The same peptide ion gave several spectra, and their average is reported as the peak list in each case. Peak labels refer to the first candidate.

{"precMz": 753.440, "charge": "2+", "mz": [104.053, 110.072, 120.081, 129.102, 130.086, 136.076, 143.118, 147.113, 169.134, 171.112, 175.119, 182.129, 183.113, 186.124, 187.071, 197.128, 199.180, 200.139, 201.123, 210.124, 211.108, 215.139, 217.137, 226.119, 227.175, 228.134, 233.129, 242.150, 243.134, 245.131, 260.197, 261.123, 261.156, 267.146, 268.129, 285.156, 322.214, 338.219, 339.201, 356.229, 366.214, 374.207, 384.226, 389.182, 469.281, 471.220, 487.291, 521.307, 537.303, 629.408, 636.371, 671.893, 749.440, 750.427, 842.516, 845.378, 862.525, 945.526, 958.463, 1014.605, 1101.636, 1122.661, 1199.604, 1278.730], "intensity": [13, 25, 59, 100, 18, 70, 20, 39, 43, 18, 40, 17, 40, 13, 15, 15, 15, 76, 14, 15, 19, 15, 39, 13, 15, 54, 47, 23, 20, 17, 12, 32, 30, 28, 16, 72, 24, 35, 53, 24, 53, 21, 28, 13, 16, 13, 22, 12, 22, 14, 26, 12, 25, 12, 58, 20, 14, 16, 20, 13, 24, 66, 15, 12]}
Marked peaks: 120.081 is Imm-F | 129.102 is y_1-H2O | 130.086 is y_1-NH3 | 136.076 is Imm-Y | 147.113 is y_1 | 169.134 is int VP-CO | 197.128 is int VP | 199.180 is int II-CO | 200.139 is a_2 | 210.124 is b_2-H2O | 211.108 is b_2-NH3 | 227.175 is int II | 228.134 is b_2 | 233.129 is int PY-CO | 261.123 is int PY | 261.156 is y_2 | 267.146 is b_3-H2O | 268.129 is b_3-NH3 | 285.156 is b_3 | 356.229 is a_4 | 366.214 is b_4-H2O | 374.207 is int PYI | 384.226 is b_4 | 487.291 is int PYII | 537.303 is y_4 | 636.371 is y_5 | 862.525 is y_7 | 1122.661 is y_9 | 1278.730 is y_11
Proposed sequence: QVGVPYIIVFL(ox)NK
Posterior probability: 99%
Stretches of unproven order: Q1-V2, P5-Y6, F10-L11

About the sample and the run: Sample origin: Escherichia coli. The experiment used HCD for fragmentation.